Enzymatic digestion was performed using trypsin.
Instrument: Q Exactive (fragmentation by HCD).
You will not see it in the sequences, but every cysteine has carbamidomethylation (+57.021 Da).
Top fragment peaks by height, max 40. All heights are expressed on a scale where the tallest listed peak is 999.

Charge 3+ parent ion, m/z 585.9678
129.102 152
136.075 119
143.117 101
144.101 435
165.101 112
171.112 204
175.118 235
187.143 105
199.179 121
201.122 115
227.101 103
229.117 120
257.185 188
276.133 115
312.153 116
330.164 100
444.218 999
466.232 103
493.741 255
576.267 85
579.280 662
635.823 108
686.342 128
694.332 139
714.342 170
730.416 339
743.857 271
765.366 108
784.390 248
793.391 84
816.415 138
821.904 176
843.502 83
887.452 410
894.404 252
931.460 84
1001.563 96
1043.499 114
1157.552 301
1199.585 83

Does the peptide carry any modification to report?
Nope.

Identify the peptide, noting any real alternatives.
* LGVDTLPEFPKDPGDR	very strong

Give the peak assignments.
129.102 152 unassigned
136.075 119 unassigned
143.117 101 a2+
144.101 435 unassigned
165.101 112 unassigned
171.112 204 b2+
175.118 235 y1+
187.143 105 unassigned
199.179 121 unassigned
201.122 115 unassigned
227.101 103 int PE
229.117 120 unassigned
257.185 188 unassigned
276.133 115 unassigned
312.153 116 int DTL-H2O
330.164 100 int DTL
444.218 999 y4+
466.232 103 y8++
493.741 255 unassigned
576.267 85 unassigned
579.280 662 y10++
635.823 108 y11++
686.342 128 y12++
694.332 139 unassigned
714.342 170 int PEFPKD
730.416 339 unassigned
743.857 271 y13++
765.366 108 unassigned
784.390 248 y7+
793.391 84 y14++
816.415 138 unassigned
821.904 176 y15++
843.502 83 unassigned
887.452 410 unassigned
894.404 252 unassigned
931.460 84 y8+
1001.563 96 unassigned
1043.499 114 unassigned
1157.552 301 y10+
1199.585 83 unassigned

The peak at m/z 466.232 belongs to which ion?
mz=466.232; ion=y8++; description=the last 8 residues (FPKDPGDR), charge 2+

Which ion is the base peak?
You are looking at y4+ at m/z 444.218, which corresponds to the last 4 residues (PGDR), charge 1+.